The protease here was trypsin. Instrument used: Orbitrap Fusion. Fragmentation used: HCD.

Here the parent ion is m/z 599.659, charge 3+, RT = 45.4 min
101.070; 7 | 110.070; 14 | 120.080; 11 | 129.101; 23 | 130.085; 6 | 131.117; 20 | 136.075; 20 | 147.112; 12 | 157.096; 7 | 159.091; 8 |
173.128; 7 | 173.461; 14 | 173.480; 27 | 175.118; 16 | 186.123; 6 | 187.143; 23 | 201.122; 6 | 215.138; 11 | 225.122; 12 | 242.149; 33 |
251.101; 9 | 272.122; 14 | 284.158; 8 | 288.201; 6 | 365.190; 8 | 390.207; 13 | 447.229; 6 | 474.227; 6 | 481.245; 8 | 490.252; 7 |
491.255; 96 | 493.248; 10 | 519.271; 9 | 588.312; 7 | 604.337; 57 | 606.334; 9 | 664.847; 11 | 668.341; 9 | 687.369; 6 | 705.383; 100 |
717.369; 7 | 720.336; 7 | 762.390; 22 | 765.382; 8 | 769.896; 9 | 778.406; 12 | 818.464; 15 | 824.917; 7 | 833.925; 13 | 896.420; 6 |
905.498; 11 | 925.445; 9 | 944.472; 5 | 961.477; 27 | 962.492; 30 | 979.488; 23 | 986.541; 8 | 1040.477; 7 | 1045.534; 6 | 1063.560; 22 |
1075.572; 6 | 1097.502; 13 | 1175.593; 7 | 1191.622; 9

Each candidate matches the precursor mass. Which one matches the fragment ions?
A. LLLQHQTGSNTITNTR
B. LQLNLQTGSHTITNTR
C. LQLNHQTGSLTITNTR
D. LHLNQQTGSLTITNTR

Selected: C, LQLNHQTGSLTITNTR. Series b and y, matched ions: 5 for A, 8 for B, 15 for C and 13 for D.

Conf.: 0.99
Fragment matches:
175.118	y1
390.207	y3
491.255	y4
604.337	y5
705.383	y6
818.464	y7
905.498	y8
1063.560	y10
1191.622	y11
664.847	y12²⁺
778.406	y14²⁺
519.271	y14³⁺
242.149	b2
606.334	b5
979.488	b9
490.252	b9²⁺
474.227	y4-NH3
687.369	y6-H2O
769.896	y14-NH3²⁺
833.925	y15-NH3²⁺
225.122	b2-NH3
717.369	b6-NH3
961.477	b9-H2O
481.245	b9-H2O²⁺
588.312	b11-H2O²⁺
173.128	internal SL-CO
187.143	internal LT-CO
201.122	internal SL
215.138	internal LT
365.190	internal LNH
493.248	internal QLNH
101.070	Imm-Q
110.070	Imm-H